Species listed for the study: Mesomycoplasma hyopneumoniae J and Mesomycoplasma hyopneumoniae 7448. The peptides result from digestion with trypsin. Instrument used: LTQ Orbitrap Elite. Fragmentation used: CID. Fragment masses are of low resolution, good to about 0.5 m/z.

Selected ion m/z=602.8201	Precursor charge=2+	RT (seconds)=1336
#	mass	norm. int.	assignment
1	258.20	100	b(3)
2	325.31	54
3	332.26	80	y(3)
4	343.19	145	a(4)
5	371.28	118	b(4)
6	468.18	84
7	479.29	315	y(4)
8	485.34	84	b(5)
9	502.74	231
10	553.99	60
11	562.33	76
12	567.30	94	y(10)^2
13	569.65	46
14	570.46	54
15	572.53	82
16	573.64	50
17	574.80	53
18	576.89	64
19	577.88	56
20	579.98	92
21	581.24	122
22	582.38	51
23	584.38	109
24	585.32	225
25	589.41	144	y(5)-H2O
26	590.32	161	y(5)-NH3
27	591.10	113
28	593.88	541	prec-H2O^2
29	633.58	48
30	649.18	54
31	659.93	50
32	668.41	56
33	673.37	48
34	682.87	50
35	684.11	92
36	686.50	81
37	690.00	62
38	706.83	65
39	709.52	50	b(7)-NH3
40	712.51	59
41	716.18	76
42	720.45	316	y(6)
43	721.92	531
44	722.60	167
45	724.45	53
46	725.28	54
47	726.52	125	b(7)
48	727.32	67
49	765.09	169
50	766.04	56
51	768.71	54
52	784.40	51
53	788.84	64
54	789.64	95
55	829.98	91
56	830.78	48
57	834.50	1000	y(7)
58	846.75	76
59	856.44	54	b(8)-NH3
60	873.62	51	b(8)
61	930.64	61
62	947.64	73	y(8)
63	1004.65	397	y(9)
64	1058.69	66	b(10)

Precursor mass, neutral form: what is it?
1203.626 Da, where the mass equals 2 times (m/z − 1.00728).

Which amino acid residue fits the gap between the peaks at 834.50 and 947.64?
It works out to 113.14, which fits leucine or isoleucine (L/I) (residue mass 113.08).

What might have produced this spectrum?
AEGINLQFGQK [99%]

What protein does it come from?
NADH oxidase (nox, Q4AAP9, Mesomycoplasma hyopneumoniae), residues 203 to 213.

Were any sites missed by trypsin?
It has none.

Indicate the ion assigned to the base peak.
At m/z 834.50 the ion is y(7), which denotes the last 7 residues (NLQFGQK), charge 1+.

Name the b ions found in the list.
b3, b4, b5, b7, b8 and b10.